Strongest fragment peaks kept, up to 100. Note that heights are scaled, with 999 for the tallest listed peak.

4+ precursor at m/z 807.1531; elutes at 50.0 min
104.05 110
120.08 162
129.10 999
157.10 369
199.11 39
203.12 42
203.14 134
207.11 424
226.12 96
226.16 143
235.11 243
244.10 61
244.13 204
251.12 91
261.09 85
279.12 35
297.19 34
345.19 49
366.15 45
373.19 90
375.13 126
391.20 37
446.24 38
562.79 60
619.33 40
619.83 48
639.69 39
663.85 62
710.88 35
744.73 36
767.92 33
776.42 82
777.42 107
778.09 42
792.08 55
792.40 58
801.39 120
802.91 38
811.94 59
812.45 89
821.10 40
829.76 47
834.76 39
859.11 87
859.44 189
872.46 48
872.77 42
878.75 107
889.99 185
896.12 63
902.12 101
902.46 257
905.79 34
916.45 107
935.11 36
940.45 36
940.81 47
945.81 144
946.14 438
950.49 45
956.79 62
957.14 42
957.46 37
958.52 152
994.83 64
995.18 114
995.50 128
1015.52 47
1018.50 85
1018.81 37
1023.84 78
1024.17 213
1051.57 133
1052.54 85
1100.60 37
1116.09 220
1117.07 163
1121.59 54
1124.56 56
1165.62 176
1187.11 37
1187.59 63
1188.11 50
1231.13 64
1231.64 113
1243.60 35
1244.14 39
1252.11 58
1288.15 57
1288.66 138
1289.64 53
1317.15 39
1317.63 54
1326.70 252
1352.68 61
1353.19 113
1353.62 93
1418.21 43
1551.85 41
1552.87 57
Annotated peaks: no assignments
Proposed sequence: unknown
Measured neutral mass: 3224.583 Da

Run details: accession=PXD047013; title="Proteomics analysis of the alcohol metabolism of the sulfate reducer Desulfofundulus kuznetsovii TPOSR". The material is from Desulfofundulus sp. TPOSR. The sample: strain: TPOSR (DSM 110707); genome: GCF_011393055.1; material: cells; treatment: lactate (20 mM) as electron donor; time: mid-exponential phase. The protease here was trypsin. Precursors were fragmented using HCD; instrument: Orbitrap Exploris 480.